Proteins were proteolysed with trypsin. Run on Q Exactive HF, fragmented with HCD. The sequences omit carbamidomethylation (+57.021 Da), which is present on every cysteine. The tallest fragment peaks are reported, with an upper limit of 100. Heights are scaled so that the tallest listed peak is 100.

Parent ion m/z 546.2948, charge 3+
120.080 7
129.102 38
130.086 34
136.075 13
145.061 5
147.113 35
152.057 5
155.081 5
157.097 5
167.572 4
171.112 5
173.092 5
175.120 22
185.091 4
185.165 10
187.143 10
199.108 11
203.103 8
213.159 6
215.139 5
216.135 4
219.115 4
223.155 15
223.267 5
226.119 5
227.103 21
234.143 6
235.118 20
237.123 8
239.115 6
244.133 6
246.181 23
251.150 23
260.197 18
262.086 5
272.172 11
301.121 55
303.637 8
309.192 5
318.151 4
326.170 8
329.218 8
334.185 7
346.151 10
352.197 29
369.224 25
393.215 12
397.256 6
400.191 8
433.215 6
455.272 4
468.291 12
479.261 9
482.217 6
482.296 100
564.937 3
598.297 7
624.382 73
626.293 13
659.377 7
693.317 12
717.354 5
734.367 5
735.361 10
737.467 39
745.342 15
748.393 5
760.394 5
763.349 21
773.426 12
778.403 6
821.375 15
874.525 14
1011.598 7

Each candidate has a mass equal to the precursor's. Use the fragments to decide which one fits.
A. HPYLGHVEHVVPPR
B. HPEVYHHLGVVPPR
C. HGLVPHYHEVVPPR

B, peptide HPEVYHHLGVVPPR.

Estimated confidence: 99%
Assignments:
  136.08 immonium Y
  175.12 y1
  235.12 b2
  272.17 y2
  326.17 int. PEV
  346.15 b3-H2O
  352.20 y3-NH3
  369.22 y3
  468.29 y4
  598.30 a5
  624.38 y6
  626.29 b5
  735.36 a6
  737.47 y7
  745.34 b6-H2O
  763.35 b6
  874.53 y8